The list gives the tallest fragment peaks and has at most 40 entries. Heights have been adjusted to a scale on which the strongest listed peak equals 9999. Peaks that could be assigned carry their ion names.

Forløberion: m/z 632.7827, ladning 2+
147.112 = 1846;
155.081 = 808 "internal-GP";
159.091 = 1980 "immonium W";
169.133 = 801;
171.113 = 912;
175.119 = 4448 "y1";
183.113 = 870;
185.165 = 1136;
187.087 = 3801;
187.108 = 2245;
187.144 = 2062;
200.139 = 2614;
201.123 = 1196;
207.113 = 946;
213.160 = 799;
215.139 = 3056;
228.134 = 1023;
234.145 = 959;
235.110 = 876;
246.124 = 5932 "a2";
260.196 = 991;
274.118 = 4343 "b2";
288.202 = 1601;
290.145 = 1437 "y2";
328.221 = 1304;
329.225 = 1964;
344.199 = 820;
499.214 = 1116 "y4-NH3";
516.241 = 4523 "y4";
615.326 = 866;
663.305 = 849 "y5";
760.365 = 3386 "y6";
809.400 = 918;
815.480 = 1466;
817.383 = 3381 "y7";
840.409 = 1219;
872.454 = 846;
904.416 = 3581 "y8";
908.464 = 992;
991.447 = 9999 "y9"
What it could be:
1) SWSSGPFPEDR (99%)
Monoisotopic mass: 1263.5520 Da
Error: -0.9 ppm
Share of listed intensity explained: 55%
Protein match: Schlafen family member 11 (SLFN11, Q7Z7L1)
Location: 109-119
Taxon: Homo sapiens
Measured neutral mass: 1263.551 Da

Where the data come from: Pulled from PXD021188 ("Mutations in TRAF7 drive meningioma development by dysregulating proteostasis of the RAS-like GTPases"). Sampled organism(s): Homo sapiens. Sample details: material: primary meningeal cells; extract: tryptic digest, total proteome. Enzyme used for proteolysis: trypsin. The data come from Q Exactive HF.